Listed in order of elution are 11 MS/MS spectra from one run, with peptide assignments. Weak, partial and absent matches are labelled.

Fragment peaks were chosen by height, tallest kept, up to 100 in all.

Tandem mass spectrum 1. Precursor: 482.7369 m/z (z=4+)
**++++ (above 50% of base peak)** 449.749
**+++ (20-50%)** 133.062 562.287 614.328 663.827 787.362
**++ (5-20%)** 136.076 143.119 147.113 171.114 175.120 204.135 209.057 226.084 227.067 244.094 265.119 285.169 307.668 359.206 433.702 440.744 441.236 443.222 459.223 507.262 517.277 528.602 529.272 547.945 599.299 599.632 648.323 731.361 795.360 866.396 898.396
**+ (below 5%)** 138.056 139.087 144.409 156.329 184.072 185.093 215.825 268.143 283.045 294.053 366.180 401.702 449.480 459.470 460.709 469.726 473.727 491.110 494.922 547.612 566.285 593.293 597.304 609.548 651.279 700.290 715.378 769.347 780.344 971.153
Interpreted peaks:
- 175.12: y1
- 517.28: y5
- 614.33: y6
- 307.67: y6^2
- 449.75: y8^2
- 507.26: y9^2
- 663.83: y12^2
- 494.92: y13^3
- 528.60: y14^3
- 562.29: y15^3
- 244.09: b2
- 597.30: y6-NH3
- 440.74: y8-H2O^2
- 441.24: y8-NH3^2
- 226.08: b2-H2O
- 227.07: b2-NH3
- 769.35: b7-NH3
- 898.40: b8-NH3
- 185.09: int(PS)
- 285.17: int(QR)
- 359.21: int(TTR)
ID: DQTTRPSEDQRPPASSR
Estimated confidence: confident, 99%
Explained intensity: 49% | Backbone bonds with an ion: 9 of 16 | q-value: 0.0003 | Source protein: Replication stress response regulator SDE2 (sde2, A0A671TH86) | Protein's organism: Sparus aurata | Observed mass: 1926.918 Da

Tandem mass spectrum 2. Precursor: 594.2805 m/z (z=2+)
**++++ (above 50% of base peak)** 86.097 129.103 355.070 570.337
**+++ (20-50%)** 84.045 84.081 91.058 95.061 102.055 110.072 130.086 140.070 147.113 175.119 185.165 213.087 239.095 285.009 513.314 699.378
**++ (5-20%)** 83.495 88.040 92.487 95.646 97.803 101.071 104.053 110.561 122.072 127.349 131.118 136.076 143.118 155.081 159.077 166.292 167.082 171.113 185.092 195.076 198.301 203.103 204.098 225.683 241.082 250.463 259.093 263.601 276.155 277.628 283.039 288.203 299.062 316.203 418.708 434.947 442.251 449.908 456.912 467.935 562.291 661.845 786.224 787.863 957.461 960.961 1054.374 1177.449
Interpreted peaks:
- 175.12: y1
- 288.20: y2
- 513.31: y4
- 570.34: y5
- 699.38: y6
- 957.46: y8
- 213.09: b2-H2O
- 102.06: a1
- 203.10: a2
- 84.05: imm. E-H2O
- 86.10: imm. L/I
- 101.07: imm. Q
ID: ETEEEGPQLR
Estimated confidence: confident, 99%
Explained intensity: 32% | Backbone bonds with an ion: 6 of 9 | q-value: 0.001 | Source protein: Coronin (CORO1B, A0A671W8P9) | Protein's organism: Sparus aurata | Observed mass: 1186.546 Da

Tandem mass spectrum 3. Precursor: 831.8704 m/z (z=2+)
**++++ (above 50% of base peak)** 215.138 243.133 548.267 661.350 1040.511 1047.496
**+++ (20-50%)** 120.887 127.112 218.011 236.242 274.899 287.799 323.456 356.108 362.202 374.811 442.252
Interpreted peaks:
- 362.20: y3
- 548.27: y5
- 661.35: y6
- 1047.50: y9
- 243.13: b2
- 215.14: a2
ID: LEEDEEEQLDANTK
Estimated confidence: probable, 90%
Explained intensity: 51% | Backbone bonds with an ion: 5 of 13 | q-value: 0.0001 | Source protein: Sorting nexin 7 (SNX7, A0A671WJ47) | Protein's organism: Sparus aurata | Observed mass: 1661.726 Da

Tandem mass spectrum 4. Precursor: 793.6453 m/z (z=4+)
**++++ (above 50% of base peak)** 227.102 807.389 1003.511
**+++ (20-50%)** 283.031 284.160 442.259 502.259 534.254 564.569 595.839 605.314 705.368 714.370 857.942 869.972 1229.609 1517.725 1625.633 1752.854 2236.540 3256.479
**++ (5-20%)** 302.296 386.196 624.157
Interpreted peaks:
- 605.31: y5
- 807.39: y7
- 1003.51: y9
- 502.26: y9^2
- 1229.61: y11
- 714.37: b13^2
- 705.37: b13-H2O^2
- 227.10: int(PE)
ID: KKPTTQTPEEVTSPTSETPEPVAMETEVK
Estimated confidence: possible, 60%
Could also be: something unlisted (possible, 40%)
Observed mass: 3170.552 Da

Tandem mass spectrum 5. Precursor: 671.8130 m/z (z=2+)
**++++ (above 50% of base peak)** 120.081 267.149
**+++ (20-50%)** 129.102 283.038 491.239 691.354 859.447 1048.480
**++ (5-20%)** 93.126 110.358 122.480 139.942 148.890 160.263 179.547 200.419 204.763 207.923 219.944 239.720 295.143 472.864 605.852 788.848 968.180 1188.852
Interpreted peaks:
- 491.24: y4
- 691.35: y6
- 1048.48: y9
- 295.14: b2
- 267.15: a2
- 120.08: imm. F
ID: FFNDQTVGQMR
Estimated confidence: probable, 90%
Explained intensity: 46% | Backbone bonds with an ion: 3 of 10 | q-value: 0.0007 | Source protein: Caspase-3 (CASP3, A0A671VEE6) | Protein's organism: Sparus aurata | Observed mass: 1341.611 Da

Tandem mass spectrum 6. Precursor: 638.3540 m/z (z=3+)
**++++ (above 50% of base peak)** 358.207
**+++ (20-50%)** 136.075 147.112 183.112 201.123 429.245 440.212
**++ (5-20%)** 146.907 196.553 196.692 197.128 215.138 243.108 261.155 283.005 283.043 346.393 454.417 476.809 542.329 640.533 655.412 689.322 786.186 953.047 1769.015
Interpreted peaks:
- 147.11: y1
- 261.16: y3
- 358.21: y4
- 429.25: y5
- 542.33: y6
- 655.41: y7
- 215.14: b2
- 197.13: b2-H2O
- 243.11: int(NQ)
- 440.21: int(PGAVD)
ID: ITKPGAVDFSNQLLAPGGK
Estimated confidence: probable, 90%
Explained intensity: 52% | Backbone bonds with an ion: 7 of 18 | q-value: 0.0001 | Source protein: Eukaryotic translation initiation factor 4 gamma, 1a (EIF4G1, A0A671UT41) | Protein's organism: Sparus aurata | Observed mass: 1912.040 Da

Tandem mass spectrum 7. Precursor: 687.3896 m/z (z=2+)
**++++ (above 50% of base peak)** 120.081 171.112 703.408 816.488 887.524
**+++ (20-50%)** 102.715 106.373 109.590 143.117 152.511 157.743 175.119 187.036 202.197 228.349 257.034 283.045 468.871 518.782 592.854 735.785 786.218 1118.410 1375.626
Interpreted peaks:
- 175.12: y1
- 703.41: y7
- 816.49: y8
- 887.52: y9
- 171.11: b2
- 143.12: a2
ID: AVSTQALSSAGLLR
Estimated confidence: probable, 90%
Explained intensity: 36% | Backbone bonds with an ion: 5 of 13 | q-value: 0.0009 | Source protein: Sorting nexin-2 (SNX2, A0A671UT52) | Protein's organism: Sparus aurata | Observed mass: 1372.765 Da

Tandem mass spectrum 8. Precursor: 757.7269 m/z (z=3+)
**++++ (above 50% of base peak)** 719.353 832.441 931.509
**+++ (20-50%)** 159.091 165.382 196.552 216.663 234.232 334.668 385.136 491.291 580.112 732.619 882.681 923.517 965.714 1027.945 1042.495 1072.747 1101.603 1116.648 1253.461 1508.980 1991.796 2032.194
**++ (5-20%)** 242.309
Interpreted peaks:
- 719.35: y6
- 832.44: y7
- 931.51: y8
- 1042.50: b9
- 159.09: imm. W
ID: WKVENQEGAQGLVINDTELK
Estimated confidence: probable, 90%
Explained intensity: 34% | Backbone bonds with an ion: 4 of 19 | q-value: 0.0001 | Source protein: Adenylyl cyclase-associated protein (CAP1, A0A671U7N5) | Protein's organism: Sparus aurata | Observed mass: 2270.159 Da

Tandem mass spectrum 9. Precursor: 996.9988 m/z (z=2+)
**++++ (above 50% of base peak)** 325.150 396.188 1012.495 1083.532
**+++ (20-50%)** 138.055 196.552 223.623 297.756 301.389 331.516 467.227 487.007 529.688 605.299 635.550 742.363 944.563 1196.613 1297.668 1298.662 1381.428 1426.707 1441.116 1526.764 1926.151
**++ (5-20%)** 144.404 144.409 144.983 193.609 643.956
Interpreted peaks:
- 605.30: y6
- 742.36: y7
- 1012.50: y10
- 1083.53: y11
- 1196.61: y12
- 1297.67: y13
- 1526.76: y15
- 325.15: b4
- 396.19: b5
- 467.23: b6
- 1298.66: y13 13C
ID: [Gln->pyro-Glu]-QAAAAATQTIAAAQHAASSNR
Estimated confidence: probable, 90%
Explained intensity: 56% | Backbone bonds with an ion: 9 of 20 | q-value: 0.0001 | Source protein: Talin 1 (TLN1, A0A671YKR0) | Protein's organism: Sparus aurata | Observed mass: 1991.983 Da

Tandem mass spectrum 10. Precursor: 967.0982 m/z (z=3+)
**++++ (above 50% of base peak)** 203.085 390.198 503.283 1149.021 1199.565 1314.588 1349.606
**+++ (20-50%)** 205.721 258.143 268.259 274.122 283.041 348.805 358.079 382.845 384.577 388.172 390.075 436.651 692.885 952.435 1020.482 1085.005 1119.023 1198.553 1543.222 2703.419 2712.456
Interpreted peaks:
- 390.20: y3
- 503.28: y4
- 1149.02: y18^2
- 1198.55: y19^2
- 203.09: b2
- 274.12: b3
- 258.14: y2-H2O
ID: MAADDVEEFMIDRPEQEFQDLNEK
Estimated confidence: probable, 90%
Explained intensity: 33% | Backbone bonds with an ion: 6 of 23 | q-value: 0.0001 | Source protein: Programmed cell death 10b (PDCD10, A0A671V7E4) | Protein's organism: Sparus aurata | Observed mass: 2898.273 Da

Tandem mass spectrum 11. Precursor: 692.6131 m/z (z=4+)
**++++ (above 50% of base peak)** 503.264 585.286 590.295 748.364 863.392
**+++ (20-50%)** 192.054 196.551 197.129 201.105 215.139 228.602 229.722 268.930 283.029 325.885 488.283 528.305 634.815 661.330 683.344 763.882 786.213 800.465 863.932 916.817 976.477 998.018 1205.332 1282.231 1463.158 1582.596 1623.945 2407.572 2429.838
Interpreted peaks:
- 503.26: y4
- 590.30: y5
- 661.33: y6
- 748.36: y7
- 863.39: y8
- 976.48: y9
- 215.14: b2
- 197.13: b2-H2O
ID: LTPVPEEGREVLMQVLLDSASPMQK
Estimated confidence: probable, 90%
Explained intensity: 32% | Backbone bonds with an ion: 7 of 24 | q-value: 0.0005 | Observed mass: 2766.423 Da

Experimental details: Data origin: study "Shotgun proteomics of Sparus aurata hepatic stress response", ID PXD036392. Sample: Sparus aurata. Experimental condition: material: liver; trial: overcrowding; time: 54 days. Proteolytic enzyme: trypsin. Spectrometer: Q Exactive.